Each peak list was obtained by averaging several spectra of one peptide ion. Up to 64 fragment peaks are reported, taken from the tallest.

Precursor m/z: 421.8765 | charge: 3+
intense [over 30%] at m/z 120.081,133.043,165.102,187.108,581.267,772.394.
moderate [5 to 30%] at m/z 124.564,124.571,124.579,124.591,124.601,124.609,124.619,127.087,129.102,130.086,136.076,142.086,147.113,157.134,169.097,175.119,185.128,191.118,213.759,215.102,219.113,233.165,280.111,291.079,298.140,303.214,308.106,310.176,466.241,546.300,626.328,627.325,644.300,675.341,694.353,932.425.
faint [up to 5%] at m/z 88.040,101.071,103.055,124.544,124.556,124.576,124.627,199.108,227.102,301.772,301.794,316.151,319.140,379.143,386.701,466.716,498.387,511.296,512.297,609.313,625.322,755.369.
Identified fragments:
ion	m/z
Imm-F	120.081
y6	772.394
Imm-C(cam)	133.043
a2	157.134
b2	185.128
y1	147.113
y1-18	129.102
y2	303.214
y4	546.300
y7	932.425
y5	675.341
y1-17	130.086
y7(2+)	466.716
y6(2+)	386.701
internal-AFC(cam)	379.143
Imm-D	88.040
y6-17	755.369
Imm-Q	101.071
Likeliest peptide: LAFC(cam)PEQDRK
Conf.: almost certain, 99%
Modifications: carbamidomethylation on C4
Chemical formula: C54H86N16O17S
Monoisotopic mass: 1262.6078 Da
Matched intensity: 39%
Bond coverage: 7 of 9
Protein's organism: Escherichia coli

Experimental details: The sample was obtained from Escherichia coli. The spectra were recorded with HCD fragmentation.